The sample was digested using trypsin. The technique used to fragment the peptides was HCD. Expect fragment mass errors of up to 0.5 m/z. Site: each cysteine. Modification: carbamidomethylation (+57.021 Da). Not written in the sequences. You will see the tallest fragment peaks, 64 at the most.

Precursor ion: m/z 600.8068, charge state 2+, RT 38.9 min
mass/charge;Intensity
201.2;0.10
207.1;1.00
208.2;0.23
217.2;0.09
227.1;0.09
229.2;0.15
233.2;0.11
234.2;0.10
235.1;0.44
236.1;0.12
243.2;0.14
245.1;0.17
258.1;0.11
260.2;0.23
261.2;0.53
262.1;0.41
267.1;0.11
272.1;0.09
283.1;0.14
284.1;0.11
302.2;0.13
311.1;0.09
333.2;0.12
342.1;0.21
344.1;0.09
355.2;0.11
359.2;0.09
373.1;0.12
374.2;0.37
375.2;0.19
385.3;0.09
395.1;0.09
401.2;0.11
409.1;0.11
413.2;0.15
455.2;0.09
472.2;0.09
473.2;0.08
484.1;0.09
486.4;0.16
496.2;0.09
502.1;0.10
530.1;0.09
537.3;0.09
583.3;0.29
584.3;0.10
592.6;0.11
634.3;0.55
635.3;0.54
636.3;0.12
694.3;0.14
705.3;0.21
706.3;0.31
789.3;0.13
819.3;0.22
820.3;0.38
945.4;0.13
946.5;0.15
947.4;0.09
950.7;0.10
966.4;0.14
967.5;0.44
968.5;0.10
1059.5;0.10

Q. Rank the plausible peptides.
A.
  AYFNAPYIGGK [0.99]

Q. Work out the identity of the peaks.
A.
- 207.1: a2
- 235.1: b2
- 261.2: y3
- 374.2: y4
- 496.2: b4
- 537.3: y5
- 634.3: y6
- 705.3: y7
- 819.3: y8
- 966.4: y9